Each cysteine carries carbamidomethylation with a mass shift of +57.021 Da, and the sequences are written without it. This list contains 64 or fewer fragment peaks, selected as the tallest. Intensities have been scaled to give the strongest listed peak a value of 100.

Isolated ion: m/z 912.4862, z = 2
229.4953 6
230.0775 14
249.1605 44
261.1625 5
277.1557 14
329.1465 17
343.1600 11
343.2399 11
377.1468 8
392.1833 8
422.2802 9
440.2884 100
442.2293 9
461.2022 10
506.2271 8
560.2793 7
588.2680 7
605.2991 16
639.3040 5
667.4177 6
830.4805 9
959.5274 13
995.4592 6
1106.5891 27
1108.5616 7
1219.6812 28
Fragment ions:
- 343.2399: y3
- 440.2884: y4
- 667.4177: y6
- 830.4805: y7
- 959.5274: y8
- 1106.5891: y9
- 1219.6812: y10
- 277.1557: b2
- 392.1833: b3
- 506.2271: b4
- 605.2991: b5
- 422.2802: y4-H2O
- 588.2680: b5-NH3
- 249.1605: a2
- 230.0775: internal-DN
- 261.1625: internal-LF
- 329.1465: internal-DNV
- 343.1600: internal-IDN
- 442.2293: internal-IDNV
Proposed sequence: YIDNVLFEYNLPPVK
ID confidence: 0.99
Mods: none | Chemical formula: C88H130N18O24 | Calculated monoisotopic mass: 1822.9505 Da | Precursor error: +4.0 ppm | Backbone bonds with an ion: 10 of 14

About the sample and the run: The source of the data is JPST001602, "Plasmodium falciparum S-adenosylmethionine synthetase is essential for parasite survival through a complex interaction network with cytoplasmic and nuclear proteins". The sample: organism: Plasmodium falciparum; strain: NF54; extract: streptavidin pull-down of biotinylated proteins; method: nanoLC-MS/MS Orbitrap Exploris 480 DDA positive mode. Cleaved with trypsin. Fragmentation by HCD.